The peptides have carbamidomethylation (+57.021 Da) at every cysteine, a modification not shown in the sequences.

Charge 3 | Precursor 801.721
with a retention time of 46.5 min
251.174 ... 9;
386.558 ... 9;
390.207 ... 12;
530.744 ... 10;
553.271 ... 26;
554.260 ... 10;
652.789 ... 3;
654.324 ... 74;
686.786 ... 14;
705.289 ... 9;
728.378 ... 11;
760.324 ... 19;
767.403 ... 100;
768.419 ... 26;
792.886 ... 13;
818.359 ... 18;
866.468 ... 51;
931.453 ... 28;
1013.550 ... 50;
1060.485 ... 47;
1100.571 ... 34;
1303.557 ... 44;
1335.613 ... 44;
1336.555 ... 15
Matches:
1. STRPSDSSIENESFVLTYSQR - confident
Theoretical neutral mass: 2402.1350 Da
Protein: Protein daughter of sevenless (dos, Q9VZZ9)
Position in protein: 426-446
Organism: Drosophila melanogaster
Measured neutral mass: 2402.141 Da
Residues the ladder does not order: S1-S8, N11-E12, S19-R21
Assigned peaks:
251.174 ... 9 ?;
386.558 ... 9 ?;
390.207 ... 12 y3;
530.744 ... 10 b10(2+);
553.271 ... 26 y4;
554.260 ... 10 ?;
652.789 ... 3 ?;
654.324 ... 74 y5;
686.786 ... 14 ?;
705.289 ... 9 ?;
728.378 ... 11 ?;
760.324 ... 19 b14-H2O(2+);
767.403 ... 100 y6;
768.419 ... 26 ?;
792.886 ... 13 ?;
818.359 ... 18 b8;
866.468 ... 51 y7;
931.453 ... 28 b9;
1013.550 ... 50 y8;
1060.485 ... 47 b10;
1100.571 ... 34 y9;
1303.557 ... 44 b12;
1335.613 ... 44 ?;
1336.555 ... 15 ?

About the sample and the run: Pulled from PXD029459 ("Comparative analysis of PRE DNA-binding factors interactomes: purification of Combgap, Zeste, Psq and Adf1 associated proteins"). Sample species: Drosophila melanogaster. S2 nuclear extract immunoprecipitated with antibody-coupled protein A Sepharose, SDS elution, TCA precipitation, SDC reduction/alkylation, trypsin digestion, SDB-RPS StageTip cleanup; nanoLC C18 reverse phase, Orbitrap Fusion Lumos, DDA with HCD. Recorded for this sample: strain: S2 cells; material: nuclear extract; extract: immunoprecipitation eluate. Digestion: trypsin. Data acquired on Orbitrap Fusion Lumos.